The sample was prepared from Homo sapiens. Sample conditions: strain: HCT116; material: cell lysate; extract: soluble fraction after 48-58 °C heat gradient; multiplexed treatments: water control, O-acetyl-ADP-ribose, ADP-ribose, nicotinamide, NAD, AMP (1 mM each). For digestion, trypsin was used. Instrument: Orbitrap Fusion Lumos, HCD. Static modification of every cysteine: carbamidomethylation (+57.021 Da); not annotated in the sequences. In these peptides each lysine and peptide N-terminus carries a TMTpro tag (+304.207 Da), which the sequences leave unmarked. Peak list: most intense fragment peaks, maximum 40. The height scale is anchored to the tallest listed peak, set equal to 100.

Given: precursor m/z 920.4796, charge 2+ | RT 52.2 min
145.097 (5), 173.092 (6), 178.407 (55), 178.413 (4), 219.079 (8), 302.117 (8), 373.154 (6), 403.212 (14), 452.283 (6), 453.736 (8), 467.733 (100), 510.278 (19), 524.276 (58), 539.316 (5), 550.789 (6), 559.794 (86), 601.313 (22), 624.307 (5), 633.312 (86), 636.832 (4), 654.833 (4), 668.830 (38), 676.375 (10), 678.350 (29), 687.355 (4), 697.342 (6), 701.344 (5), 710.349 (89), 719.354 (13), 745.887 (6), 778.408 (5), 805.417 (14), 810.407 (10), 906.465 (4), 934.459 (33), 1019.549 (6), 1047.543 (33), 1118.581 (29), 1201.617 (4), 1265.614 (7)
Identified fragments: 452.283 b1, 539.316 b2, 676.375 b3, 805.417 b4, 934.459 b5, 1047.543 b6, 1118.581 b7, 559.794 b7++, 1265.614 b8, 633.312 b8++, 668.830 b9++, 719.354 b10++, 550.789 b7-H2O++, 1201.617 b8-CH4SO, 624.307 b8-H2O++, 710.349 b10-H2O++, 810.407 b12-H2O++, 906.465 a5, 1019.549 a6, 145.097 internal AT-CO, 173.092 internal AT, 219.079 internal AM[Oxidation]
Peptide: FSHEEIAM[Oxidation]ATVTAL
Match probability: 99%
Modified residues: oxidation on M8
Theoretical neutral mass: 1838.9409 Da
Mass error: +2.0 ppm
Intensity explained: 59%
Backbone bonds with an ion: 10 of 13
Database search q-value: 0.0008
Taxon: Homo sapiens
Neutral mass: 1838.945 Da
Cleavage: one end was not made by the enzyme
Order not fixed by the main ion series: V11-L14